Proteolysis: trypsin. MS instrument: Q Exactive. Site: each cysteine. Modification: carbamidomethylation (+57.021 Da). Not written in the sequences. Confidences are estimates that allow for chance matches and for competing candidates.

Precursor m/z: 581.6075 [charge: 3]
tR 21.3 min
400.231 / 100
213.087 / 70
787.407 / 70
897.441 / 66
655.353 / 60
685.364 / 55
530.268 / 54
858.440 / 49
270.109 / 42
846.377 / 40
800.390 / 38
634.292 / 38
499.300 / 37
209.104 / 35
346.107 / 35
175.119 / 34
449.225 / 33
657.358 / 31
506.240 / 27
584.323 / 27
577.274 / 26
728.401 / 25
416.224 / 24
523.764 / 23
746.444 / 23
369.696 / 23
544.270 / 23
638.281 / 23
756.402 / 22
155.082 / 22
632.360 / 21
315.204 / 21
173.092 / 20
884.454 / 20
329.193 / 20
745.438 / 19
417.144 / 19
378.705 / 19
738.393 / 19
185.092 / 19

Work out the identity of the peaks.
y1+ +R 175.119, y4+ +PAG 400.231, y5+ +V 499.300, y7+ +GE 685.364, y8+ +D 800.390, y9+ +P 897.441, y9++ 449.225, b2+ +HA 209.104, b5+ +PAE 506.240, b6+ +A 577.274, b7+ +G 634.292, b9+ +PD 846.377, internal GPD 270.109

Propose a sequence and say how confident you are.
HAPAEAGPDPDGEVPAGR
Probability correct: 99%
Probable co-eluting peptide: RALGEGATQAGSLNSPGR, charge 3, m/z 581.30; its peaks: y3+ 329.193, y4+ 416.224, y5+ 530.268, b7+ 655.353, b8+ 756.402, y8+ 787.407, y9+ 858.440, b9+ 884.454